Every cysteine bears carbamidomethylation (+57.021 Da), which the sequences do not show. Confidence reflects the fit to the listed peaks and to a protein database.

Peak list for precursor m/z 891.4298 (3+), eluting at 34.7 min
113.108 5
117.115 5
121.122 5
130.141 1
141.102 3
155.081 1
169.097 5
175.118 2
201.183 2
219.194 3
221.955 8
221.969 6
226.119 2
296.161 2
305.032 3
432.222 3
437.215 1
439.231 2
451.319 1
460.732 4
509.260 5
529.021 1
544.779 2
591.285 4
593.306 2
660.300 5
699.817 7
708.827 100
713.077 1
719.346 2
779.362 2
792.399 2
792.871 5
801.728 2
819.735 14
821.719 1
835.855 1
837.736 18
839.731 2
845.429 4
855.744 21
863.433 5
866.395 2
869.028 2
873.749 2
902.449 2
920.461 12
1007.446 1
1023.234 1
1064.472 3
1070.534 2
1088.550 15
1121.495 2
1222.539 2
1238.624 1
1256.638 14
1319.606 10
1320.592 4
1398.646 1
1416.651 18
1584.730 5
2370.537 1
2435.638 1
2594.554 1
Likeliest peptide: GPGPGAGGVAAAGPAPAPPTGGSGGSGAGGSGSAR (prob. 80%); or PGGPGAGGVAAAGPAPAPPTGGSGGSGAGGSGSAR (prob. 5%)
Two adjacent residues could be the other way round.
Measured neutral mass: 2671.268 Da
Fragment annotation, assuming the first: 708.83 [y18 2+], 1416.65 [y18], 1088.55 [b15], 1256.64 [b17], 920.46 [b13], 1319.61 [y17], 699.82 [y18-H2O 2+], 792.87 [y20 2+], 660.30 [y17 2+], 169.10 [PA internal], 863.43 [b12], 1584.73 [y20], 591.29 [y7], 845.43 [b12-H2O], 141.10 [PA-CO internal], 1064.47 [y14], 719.35 [y9], 1070.53 [b15-H2O], 1121.50 [y15], 1222.54 [y16], 175.12 [y1], 296.16 [PPT internal], 902.45 [b13-H2O], 792.40 [b11], 439.23 [PGAGGV internal], 226.12 [PGA internal], 1238.62 [b17-H2O], 1007.45 [y13], 155.08 [b2], 1398.65 [y18-H2O], 437.22 [b6]

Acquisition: The sample originates from Homo sapiens. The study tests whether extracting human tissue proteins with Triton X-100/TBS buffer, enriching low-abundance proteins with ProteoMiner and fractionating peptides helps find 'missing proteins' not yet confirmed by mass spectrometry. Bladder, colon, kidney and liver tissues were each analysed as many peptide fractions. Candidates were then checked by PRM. Sample details: material: kidney tissue; method: LC-MS/MS, Q Exactive HF. Spectra were acquired by HCD fragmentation.